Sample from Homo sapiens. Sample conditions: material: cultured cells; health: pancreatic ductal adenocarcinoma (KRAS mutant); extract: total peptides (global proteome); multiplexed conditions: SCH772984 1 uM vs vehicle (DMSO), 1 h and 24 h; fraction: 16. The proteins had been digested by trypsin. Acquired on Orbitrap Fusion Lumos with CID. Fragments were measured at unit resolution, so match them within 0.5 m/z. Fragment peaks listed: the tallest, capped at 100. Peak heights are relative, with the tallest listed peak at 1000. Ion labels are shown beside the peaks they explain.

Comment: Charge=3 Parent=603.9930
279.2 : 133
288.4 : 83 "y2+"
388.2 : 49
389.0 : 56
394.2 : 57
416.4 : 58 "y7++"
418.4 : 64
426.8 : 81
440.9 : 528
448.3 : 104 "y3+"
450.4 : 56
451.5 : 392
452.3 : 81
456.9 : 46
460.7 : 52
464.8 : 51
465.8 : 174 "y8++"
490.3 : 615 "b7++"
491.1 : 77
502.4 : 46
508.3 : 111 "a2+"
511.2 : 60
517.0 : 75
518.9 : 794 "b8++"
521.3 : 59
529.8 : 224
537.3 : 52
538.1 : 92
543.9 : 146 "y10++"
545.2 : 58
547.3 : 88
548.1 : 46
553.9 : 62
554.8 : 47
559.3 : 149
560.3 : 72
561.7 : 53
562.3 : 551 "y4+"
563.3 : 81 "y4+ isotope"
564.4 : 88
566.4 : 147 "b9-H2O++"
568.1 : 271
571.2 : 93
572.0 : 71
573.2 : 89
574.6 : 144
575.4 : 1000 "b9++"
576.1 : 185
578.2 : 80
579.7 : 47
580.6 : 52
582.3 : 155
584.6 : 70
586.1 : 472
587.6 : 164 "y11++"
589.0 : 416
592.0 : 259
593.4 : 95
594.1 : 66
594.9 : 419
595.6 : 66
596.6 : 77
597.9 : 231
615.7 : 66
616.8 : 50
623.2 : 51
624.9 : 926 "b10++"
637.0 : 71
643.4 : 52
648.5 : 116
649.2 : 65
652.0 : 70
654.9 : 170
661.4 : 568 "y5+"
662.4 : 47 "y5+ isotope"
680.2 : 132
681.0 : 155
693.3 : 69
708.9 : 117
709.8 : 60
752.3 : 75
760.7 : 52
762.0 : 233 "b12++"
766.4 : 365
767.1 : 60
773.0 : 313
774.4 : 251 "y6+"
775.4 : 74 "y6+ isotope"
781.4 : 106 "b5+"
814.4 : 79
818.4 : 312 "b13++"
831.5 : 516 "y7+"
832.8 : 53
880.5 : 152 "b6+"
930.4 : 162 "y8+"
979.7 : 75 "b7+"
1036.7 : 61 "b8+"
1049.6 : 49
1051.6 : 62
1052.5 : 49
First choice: (+304.21)-C(+57.02)ATSGVVGLVNC(+57.02)LR
Conf.: very high
PTMs: a TMTpro tag on the N-terminus, carbamidomethylation on C1 and carbamidomethylation on C12 | Mass error: +0.6 ppm | Share of listed intensity explained: 46% | Cleavages seen: 11 of 13 | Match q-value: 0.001 | Source protein: Fatty acid synthase (FASN, P49327) | Protein positions: 1448-1461 | Measured neutral mass: 1808.957 Da | Order not fixed by the main ion series: C1-T3